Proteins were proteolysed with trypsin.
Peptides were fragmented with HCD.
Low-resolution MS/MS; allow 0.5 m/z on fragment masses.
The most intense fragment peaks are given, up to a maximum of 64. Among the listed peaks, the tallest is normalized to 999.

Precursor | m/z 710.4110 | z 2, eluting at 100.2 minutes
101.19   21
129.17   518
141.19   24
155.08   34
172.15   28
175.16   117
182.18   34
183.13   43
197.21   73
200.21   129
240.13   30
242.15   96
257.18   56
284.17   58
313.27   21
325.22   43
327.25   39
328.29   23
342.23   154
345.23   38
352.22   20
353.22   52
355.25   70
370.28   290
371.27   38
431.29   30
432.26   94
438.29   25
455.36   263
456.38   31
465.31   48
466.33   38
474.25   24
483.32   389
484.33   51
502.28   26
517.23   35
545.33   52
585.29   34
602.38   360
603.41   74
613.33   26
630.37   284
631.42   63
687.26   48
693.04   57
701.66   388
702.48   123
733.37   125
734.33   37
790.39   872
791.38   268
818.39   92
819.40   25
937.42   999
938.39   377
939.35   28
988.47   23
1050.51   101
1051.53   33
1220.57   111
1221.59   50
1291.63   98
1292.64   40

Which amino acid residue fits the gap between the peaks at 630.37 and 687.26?
Here the gap is 56.89, a match for glycine (G) with its residue mass of 57.02.

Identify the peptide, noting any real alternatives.
KAGLLFGMGLSGIR
Confidence in the match: very strong, 99%

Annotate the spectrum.
a1 = 101.19; a2 = 172.15; y1 = 175.16; b2-18 = 182.18; b2-17 = 183.13; b2 = 200.21; b3-17 = 240.13; b3 = 257.18; y3-18 = 327.25; a4 = 342.23; y3 = 345.23; b4-18 = 352.22; b4-17 = 353.22; b4 = 370.28; b4 isotope = 371.27; y4 = 432.26; a5 = 455.36; b5-18 = 465.31; b5 = 483.32; b5 isotope = 484.33; y5 = 545.33; y6-17 = 585.29; y6 = 602.38; y6 isotope = 603.41; b6-17 = 613.33; b6 = 630.37; b6 isotope = 631.42; b7 = 687.26; parent-18^2+ = 701.66; y7 = 733.37; y7 isotope = 734.33; y8 = 790.39; y8 isotope = 791.38; b8 = 818.39; b8 isotope = 819.40; y9 = 937.42; y9 isotope = 938.39; b10 = 988.47; y10 = 1050.51; y10 isotope = 1051.53; y12 = 1220.57; y12 isotope = 1221.59; y13 = 1291.63; y13 isotope = 1292.64

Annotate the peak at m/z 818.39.
What appears at m/z 818.39 is b8, namely the first 8 residues (KAGLLFGM), charge 1+.

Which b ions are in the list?
b2, b3, b4, b5, b6, b7, b8 and b10.

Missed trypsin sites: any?
No cut occurred after K1, so the count is 1.